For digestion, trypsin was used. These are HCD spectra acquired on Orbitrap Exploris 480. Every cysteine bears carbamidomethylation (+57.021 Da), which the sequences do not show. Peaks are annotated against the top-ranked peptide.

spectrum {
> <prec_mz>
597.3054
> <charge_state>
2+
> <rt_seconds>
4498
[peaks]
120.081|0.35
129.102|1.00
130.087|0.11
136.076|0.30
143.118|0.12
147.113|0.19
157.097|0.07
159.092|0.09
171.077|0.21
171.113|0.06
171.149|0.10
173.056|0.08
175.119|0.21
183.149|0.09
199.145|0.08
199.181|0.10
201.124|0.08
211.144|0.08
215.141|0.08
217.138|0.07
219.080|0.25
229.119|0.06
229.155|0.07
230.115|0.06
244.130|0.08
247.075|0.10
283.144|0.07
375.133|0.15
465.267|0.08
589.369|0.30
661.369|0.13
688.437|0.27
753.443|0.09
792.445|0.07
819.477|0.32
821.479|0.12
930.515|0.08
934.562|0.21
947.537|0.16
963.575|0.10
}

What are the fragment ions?
175.119: y(1) | 589.369: y(5) | 688.437: y(6) | 819.477: y(7) | 947.537: y(8) | 247.075: b(2) | 375.133: b(3) | 930.515: y(8)-NH3 | 465.267: y(8)-H2O^2 | 219.080: a(2)

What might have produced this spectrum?
DMQMVSLTLR 99%

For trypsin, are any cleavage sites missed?
No, none.